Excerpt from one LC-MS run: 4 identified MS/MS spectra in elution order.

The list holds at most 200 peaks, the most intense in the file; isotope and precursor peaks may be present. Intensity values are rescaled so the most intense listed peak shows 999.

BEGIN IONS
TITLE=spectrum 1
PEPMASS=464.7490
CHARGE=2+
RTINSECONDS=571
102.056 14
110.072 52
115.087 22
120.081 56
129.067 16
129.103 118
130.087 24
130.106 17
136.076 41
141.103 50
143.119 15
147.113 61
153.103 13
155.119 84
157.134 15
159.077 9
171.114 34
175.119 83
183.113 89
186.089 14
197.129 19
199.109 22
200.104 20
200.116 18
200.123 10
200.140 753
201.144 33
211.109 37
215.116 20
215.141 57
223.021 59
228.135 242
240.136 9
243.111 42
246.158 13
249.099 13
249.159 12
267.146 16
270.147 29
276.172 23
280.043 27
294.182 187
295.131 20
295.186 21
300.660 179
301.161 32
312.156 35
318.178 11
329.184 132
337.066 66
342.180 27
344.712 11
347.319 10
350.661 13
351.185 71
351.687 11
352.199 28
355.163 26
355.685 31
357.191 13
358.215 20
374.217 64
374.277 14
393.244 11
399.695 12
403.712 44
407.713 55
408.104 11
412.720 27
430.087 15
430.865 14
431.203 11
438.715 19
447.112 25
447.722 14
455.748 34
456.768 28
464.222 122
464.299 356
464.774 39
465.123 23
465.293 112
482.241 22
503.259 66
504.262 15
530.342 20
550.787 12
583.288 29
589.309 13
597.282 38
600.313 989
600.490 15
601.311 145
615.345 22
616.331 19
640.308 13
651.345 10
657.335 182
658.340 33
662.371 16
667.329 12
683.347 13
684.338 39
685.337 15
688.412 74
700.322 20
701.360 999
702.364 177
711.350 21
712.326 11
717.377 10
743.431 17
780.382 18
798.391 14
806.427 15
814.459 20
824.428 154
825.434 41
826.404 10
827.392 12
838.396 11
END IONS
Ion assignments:
m/z 175.119: y1 +R
m/z 246.158: y2 +A
m/z 374.217: y3 +Q
m/z 503.259: y4 +E
m/z 600.313: y5 +P
m/z 300.660: y5(2+)
m/z 701.360: y6 +T
m/z 351.185: y6(2+)
m/z 228.135: b2 +NI
m/z 329.184: b3 +T
m/z 357.191: y3-17
m/z 583.288: y5-17
m/z 684.338: y6-17
m/z 342.180: y6-18(2+)
m/z 211.109: b2-17
m/z 312.156: b3-17
m/z 200.140: a2
m/z 455.748: prec-18(2+)
m/z 171.114: TP-28 internal
m/z 197.129: IT-18 internal
m/z 199.109: TP internal
m/z 200.104: QA internal
m/z 215.141: IT internal
m/z 355.163: PEQ internal
m/z 102.056: imm(E)
m/z 201.144: a2+i
m/z 301.161: y5(2+)+i
m/z 351.687: y6(2+)+i
m/z 504.262: y4+i
m/z 601.311: y5+i
m/z 685.337: y6-17+i
m/z 702.364: y6+i
Candidate peptides:
1) NITPEQAR (confident)
Modified residues: none | Cleavages seen: 6 of 7 | Stretches of unproven order: N1-I2

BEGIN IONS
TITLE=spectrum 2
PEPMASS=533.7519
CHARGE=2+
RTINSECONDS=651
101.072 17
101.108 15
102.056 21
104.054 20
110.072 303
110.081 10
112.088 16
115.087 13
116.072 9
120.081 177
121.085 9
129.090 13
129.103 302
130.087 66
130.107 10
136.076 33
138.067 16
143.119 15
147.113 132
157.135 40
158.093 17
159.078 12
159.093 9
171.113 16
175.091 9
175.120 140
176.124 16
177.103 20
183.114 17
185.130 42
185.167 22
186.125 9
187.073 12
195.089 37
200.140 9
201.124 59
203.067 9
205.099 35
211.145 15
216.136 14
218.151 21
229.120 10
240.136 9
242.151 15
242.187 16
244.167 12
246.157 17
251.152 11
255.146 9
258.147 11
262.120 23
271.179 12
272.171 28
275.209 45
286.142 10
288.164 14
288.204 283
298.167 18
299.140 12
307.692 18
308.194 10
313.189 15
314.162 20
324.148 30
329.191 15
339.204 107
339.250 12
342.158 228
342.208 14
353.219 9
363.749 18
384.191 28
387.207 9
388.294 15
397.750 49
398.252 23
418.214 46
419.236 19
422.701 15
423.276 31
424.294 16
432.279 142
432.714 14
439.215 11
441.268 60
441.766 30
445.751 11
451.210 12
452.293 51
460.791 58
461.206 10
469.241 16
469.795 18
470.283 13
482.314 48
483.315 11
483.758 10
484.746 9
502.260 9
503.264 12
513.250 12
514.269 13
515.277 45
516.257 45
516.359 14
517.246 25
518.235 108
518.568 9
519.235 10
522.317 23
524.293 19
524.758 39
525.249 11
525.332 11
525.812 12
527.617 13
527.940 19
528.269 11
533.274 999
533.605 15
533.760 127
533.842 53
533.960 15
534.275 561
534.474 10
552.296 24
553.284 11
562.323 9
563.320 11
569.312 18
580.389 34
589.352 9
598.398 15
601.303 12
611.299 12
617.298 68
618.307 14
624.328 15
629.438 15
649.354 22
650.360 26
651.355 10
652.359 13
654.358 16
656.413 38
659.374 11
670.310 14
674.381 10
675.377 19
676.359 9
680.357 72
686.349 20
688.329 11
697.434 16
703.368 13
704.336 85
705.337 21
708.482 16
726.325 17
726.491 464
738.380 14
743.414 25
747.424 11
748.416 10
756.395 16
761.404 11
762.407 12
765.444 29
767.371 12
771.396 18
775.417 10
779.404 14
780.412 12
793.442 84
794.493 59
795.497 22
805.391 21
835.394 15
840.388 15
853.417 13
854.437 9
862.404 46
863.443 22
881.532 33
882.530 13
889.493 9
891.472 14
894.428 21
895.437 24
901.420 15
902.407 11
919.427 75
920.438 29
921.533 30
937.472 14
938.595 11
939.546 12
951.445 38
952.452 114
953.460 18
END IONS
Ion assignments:
m/z 175.120: y1 +R
m/z 518.235: y5
m/z 617.298: y6 +V
m/z 704.336: y7 +S
m/z 805.391: y8 +T
m/z 862.404: y9 +G
m/z 919.427: y10 +G
m/z 205.099: b2 +FG
m/z 262.120: b3 +G
m/z 158.093: y1-17
m/z 422.701: y9-18(2+)
m/z 901.420: y10-18
m/z 902.407: y10-17
m/z 451.210: y10-18(2+)
m/z 177.103: a2
m/z 112.088: imm(R-17)
m/z 120.081: imm(F)
m/z 121.085: imm(F)+i
m/z 176.124: y1+i
m/z 519.235: y5+i
m/z 618.307: y6+i
m/z 705.337: y7+i
m/z 920.438: y10+i
Candidate peptides:
1) FGGTSVGNGDR (confident)
Modified residues: none | Cleavages seen: 7 of 10 | Stretches of unproven order: G7-D10
Probably co-isolated: FGHPLQIKK [z=2] - y1 147.113, y2 275.209, b3 342.158, y3 388.294, b5 552.296, y5 629.438, b6 680.357, y6 726.491, b7 793.442, b8 921.533

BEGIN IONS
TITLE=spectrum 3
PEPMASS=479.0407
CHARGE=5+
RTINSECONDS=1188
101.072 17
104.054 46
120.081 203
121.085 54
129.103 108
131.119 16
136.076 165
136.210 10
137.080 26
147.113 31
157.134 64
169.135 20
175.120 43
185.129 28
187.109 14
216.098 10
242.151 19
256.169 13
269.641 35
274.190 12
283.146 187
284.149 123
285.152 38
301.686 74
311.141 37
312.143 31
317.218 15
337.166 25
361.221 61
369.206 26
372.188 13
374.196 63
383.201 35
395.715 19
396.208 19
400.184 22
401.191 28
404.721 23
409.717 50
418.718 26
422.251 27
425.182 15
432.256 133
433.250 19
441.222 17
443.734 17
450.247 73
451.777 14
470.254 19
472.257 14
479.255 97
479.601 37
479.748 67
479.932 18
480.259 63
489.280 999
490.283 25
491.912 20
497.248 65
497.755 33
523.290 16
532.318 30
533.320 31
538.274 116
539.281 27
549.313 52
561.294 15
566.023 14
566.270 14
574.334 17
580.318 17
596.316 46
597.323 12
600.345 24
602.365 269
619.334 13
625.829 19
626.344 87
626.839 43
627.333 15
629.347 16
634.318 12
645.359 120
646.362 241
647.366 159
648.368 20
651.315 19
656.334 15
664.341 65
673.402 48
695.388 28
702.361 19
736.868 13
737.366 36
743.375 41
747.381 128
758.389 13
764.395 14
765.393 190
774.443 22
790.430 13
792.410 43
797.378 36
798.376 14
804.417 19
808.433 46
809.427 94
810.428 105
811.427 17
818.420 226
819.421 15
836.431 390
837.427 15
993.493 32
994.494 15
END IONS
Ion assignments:
m/z 175.120: y1 +R
m/z 441.222: y3 +HE
m/z 538.274: y4 +P
m/z 269.641: y4(2+)
m/z 797.378: y7 +GAM
m/z 993.493: y9 +PV
m/z 497.248: y9(2+)
m/z 561.294: y10(2+) +K
m/z 736.868: y13(2+) +GYM
m/z 242.151: b2 +LQ
m/z 651.315: y5-18
m/z 101.072: imm(Q)
m/z 104.054: imm(M)
m/z 136.076: imm(Y)
m/z 137.080: imm(Y)+i
m/z 539.281: y4+i
m/z 798.376: y7+i
m/z 994.494: y9+i
Candidate peptides:
1) LQKDGYDVGYMKPVGAMPHER (fairly confident)
Modified residues: none | Cleavages seen: 8 of 20 | Stretches of unproven order: L1-Q2, K3-V8, G9-M11, P13-V14, G15-M17, H19-E20
Probably co-isolated: QRPDVVYGFTQK [z=3] - y1 147.113, y4 523.290, b5 596.316, b6 695.388, y6 743.375

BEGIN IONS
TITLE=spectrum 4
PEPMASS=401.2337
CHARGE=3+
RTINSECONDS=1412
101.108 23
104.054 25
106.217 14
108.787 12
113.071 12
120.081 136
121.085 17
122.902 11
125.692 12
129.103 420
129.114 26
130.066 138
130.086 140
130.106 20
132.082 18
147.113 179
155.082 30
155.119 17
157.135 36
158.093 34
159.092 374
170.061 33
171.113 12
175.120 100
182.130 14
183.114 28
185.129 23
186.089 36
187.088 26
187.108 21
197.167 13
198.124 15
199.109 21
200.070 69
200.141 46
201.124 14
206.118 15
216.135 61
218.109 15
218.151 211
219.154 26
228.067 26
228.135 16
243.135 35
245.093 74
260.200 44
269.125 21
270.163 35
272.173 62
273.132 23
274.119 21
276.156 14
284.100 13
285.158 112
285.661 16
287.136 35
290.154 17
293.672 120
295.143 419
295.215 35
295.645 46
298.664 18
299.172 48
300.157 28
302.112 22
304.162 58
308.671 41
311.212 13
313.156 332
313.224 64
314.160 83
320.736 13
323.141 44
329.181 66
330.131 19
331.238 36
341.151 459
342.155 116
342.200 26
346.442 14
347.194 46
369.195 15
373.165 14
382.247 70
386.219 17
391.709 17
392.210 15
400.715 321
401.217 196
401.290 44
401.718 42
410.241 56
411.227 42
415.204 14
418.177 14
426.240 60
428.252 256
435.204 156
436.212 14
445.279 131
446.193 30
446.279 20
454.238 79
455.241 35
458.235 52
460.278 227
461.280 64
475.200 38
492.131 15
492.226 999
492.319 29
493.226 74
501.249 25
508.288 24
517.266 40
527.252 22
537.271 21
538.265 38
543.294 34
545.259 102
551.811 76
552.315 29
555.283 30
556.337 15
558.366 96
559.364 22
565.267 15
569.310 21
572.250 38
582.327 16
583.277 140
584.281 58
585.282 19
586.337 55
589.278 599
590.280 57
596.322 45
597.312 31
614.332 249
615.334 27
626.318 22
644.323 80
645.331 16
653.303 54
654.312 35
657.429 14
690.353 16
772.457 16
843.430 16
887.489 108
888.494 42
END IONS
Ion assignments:
m/z 147.113: y1 +K
m/z 260.200: y2 +L
m/z 331.238: y3 +A
m/z 445.279: y4 +N
m/z 558.366: y5 +L
m/z 657.429: y6 +V
m/z 772.457: y7 +D
m/z 887.489: y8 +D
m/z 508.288: y9(2+) +K
m/z 551.811: y10(2+) +S
m/z 187.108: b2 +VS
m/z 545.259: b5 +KDD
m/z 273.132: b5(2+)
m/z 644.323: b6 +V
m/z 129.103: y1-18
m/z 130.086: y1-17
m/z 428.252: y4-17
m/z 543.294: y10-17(2+)
m/z 527.252: b5-18
m/z 626.318: b6-18
m/z 517.266: a5
m/z 101.108: imm(K)
m/z 446.279: y4+i
m/z 552.315: y10(2+)+i
m/z 559.364: y5+i
m/z 645.331: b6+i
m/z 888.494: y8+i
Candidate peptides:
1) VSKDDVLNALK (confident)
Modified residues: none | Cleavages seen: 10 of 10 | Stretches of unproven order: none
Probably co-isolated: KALDWPGMER [z=3] - y1 175.120, b2 200.141, y2 304.162, b3 313.224, y3 435.204, y4 492.226, y5 589.278, b5 614.332

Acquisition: The study's record names Nitratidesulfovibrio vulgaris str. Hildenborough and Methanococcus maripaludis S2. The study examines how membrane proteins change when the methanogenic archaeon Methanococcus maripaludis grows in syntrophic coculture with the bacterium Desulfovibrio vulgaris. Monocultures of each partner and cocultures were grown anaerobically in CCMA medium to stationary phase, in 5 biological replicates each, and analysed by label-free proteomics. Proteolysis was carried out with trypsin. Spectra were recorded on Orbitrap Exploris 480 using HCD fragmentation.